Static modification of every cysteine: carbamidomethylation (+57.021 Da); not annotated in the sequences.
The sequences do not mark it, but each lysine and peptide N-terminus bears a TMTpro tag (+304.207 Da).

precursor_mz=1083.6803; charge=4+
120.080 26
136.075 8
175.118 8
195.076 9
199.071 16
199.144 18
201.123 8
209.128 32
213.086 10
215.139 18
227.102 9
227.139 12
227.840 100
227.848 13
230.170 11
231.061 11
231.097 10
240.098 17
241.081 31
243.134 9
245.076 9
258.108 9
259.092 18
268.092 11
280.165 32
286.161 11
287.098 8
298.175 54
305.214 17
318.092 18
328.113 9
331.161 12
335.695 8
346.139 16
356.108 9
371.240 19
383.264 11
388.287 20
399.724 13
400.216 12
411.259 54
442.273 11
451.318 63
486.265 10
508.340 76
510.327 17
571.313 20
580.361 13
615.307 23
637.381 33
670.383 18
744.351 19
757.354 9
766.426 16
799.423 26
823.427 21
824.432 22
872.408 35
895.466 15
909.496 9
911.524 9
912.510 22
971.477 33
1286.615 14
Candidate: unknown
Neutral mass: 4330.692 Da

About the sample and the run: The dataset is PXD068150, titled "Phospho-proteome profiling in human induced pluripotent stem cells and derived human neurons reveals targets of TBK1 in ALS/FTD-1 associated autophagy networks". The sample was taken from Homo sapiens. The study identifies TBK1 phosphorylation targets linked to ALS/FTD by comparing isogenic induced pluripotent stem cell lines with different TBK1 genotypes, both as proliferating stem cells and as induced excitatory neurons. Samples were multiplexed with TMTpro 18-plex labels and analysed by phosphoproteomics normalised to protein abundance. Sample details: method: TMTpro 18-plex, Orbitrap HCD MS2. The proteins had been digested by trypsin. The fragments were produced by HCD.